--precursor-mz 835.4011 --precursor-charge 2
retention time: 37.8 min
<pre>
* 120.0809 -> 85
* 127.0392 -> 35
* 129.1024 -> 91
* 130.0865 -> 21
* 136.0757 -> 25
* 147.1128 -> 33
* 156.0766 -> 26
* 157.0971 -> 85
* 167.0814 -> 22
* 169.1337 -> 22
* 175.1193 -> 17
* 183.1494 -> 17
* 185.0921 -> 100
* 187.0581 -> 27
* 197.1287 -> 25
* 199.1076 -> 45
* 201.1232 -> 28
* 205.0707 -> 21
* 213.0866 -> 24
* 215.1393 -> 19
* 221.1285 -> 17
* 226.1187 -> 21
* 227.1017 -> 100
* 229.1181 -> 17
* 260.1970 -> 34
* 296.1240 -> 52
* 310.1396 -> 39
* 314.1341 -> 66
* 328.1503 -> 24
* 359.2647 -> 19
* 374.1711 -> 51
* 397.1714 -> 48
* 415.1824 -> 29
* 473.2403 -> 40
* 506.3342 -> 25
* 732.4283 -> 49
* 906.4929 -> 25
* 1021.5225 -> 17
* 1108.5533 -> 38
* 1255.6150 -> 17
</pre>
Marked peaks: b2 = 185.0921; PE internal = 227.1017; y1-H2O = 129.1024; immonium F = 120.0809; a2 = 157.0971; b3 = 314.1341; b3-H2O = 296.1240; PEF internal = 374.1711; y6 = 732.4283; b4-H2O = 397.1714; PE-CO internal = 199.1076; PEFV internal = 473.2403; PET-H2O internal = 310.1396; y10 = 1108.5533; y2 = 260.1970; y1 = 147.1128; b4 = 415.1824; y4 = 506.3342; y8 = 906.4929; PET internal = 328.1503; b2-H2O = 167.0814; y1-NH3 = 130.0865; y3 = 359.2647; y11 = 1255.6150; y9 = 1021.5225
Best hit: SPETFSDSSPEFVIK
Certainty: near certain, 99%
Could also be: n/a
PTMs: none | Precursor error: -0.4 ppm | Matched intensity: 77% | Cleavages seen: 11 of 14 | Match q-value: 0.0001 | Protein match: 2-isopropylmalate synthase (AA0117_g1254, A0A177DZF7) | Residues: 181-195 | Neutral mass: 1668.788 Da

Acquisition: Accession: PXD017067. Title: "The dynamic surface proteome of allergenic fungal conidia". Recorded for this sample: organism: Alternaria alternata; material: resting conidia. The peptides result from digestion with trypsin. Measured on Q Exactive.